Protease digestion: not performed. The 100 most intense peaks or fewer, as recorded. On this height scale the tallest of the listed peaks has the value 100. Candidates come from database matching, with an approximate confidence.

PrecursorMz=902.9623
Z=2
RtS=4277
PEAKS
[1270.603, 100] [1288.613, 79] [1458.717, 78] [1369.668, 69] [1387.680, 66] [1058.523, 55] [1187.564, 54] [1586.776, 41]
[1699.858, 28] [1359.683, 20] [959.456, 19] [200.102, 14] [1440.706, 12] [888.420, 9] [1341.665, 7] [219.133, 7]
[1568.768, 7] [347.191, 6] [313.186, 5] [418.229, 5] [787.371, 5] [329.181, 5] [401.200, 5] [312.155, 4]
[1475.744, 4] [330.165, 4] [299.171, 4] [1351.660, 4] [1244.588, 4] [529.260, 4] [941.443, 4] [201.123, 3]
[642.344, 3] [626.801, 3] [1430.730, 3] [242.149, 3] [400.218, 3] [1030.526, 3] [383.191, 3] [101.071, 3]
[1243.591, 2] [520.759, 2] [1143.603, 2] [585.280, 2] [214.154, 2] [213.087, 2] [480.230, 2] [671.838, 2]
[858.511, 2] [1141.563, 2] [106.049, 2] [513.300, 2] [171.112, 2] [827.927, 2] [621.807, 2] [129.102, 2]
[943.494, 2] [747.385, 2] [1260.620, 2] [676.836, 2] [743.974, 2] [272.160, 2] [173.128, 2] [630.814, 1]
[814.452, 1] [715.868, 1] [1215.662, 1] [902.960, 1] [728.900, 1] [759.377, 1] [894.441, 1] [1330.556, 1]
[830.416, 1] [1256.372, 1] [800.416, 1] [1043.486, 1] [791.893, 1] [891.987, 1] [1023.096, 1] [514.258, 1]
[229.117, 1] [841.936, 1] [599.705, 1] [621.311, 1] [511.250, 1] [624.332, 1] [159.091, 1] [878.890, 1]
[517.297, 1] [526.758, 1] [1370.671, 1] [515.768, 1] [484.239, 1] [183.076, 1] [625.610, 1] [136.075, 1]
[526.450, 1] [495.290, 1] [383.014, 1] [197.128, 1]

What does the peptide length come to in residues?
It has 16 residues.

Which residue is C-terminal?
Serine, written S.

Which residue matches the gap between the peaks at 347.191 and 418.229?
Taking the difference yields 71.038, in agreement with alanine (A), residue mass 71.037.

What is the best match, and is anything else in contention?
EDLRSWTAVETVAQIS (confidence 99%)

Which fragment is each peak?
101.071 Imm-Q; 106.049 y1; 159.091 Imm-W; 171.112 int AV; 200.102 int AQ; 201.123 y2-H2O; 214.154 int QI-CO; 219.133 y2; 229.117 int DL; 242.149 int QI; 272.160 int TAV; 299.171 int VAQ; 313.186 int AQI; 329.181 y3-H2O; 330.165 a3; 347.191 y3; 400.218 y4-H2O; 401.200 y4-NH3; 418.229 y4; 480.230 b8^2; 514.258 b4; 517.297 y5; 520.759 b9-H2O^2; 585.280 b10-H2O^2; 715.868 y13-NH3^2; 747.385 y7; 759.377 a6; 787.371 b6; 888.420 b7; 894.441 precursor-NH3^2; 941.443 b8-H2O; 959.456 b8; 1030.526 a9; 1058.523 b9; 1187.564 b10; 1260.620 a11; 1270.603 b11-H2O; 1288.613 b11; 1359.683 a12; 1369.668 b12-H2O; 1370.671 b12-H2O iso1; 1387.680 b12; 1430.730 y13-NH3; 1440.706 b13-H2O; 1458.717 b13; 1568.768 b14-H2O; 1586.776 b14; 1699.858 b15

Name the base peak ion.
m/z 1270.603 = b11-H2O; the first 11 residues (EDLRSWTAVET), charge 1+ after loss of water.

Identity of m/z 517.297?
You are looking at y5 at m/z 517.297, which corresponds to the last 5 residues (VAQIS), charge 1+.